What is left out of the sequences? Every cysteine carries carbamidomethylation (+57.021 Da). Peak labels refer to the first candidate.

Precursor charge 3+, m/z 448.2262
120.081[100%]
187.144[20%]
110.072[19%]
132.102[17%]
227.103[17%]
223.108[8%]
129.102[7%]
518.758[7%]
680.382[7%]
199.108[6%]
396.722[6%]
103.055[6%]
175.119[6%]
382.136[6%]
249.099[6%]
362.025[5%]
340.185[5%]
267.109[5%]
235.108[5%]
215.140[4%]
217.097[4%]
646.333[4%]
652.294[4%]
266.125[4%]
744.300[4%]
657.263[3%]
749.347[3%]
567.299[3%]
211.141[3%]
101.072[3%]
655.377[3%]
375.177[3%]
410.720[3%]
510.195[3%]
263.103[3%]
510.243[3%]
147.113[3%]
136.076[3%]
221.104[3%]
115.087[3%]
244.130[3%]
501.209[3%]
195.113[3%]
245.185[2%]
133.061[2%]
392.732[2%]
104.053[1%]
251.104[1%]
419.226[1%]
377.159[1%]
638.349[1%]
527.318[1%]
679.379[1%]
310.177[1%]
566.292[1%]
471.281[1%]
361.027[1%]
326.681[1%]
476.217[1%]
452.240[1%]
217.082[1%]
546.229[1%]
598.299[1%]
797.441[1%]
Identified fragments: 101.072 imm. Q, 110.072 imm. H, 120.081 imm. F, 132.102 y1, 199.108 internal PE-CO, 227.103 internal PE, 235.108 a2, 245.185 y2, 249.099 internal EH-H2O, 263.103 b2, 266.125 internal HQ, 267.109 internal EH, 340.185 internal PEI, 382.136 internal DEH, 471.281 y4, 476.217 b8-H2O^2+, 510.195 internal DEHQ, 598.299 y10^2+, 657.263 b5, 744.300 b6, 797.441 y7-NH3
Sequence: FDEHQSKPEIL (90%)
Modified residues: none
Bond coverage: 7 of 10
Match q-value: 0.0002
Protein: Collagen alpha-3(VI) chain (COL6A3, P12111)
Protein positions: 890-900
Precursor neutral mass: 1341.657 Da
Specificity: one end was not made by the enzyme

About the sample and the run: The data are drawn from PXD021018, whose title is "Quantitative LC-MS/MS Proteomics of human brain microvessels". The biological material was derived from Homo sapiens. The peptides result from digestion with trypsin. Note that the data were acquired on Q Exactive HF with HCD fragmentation.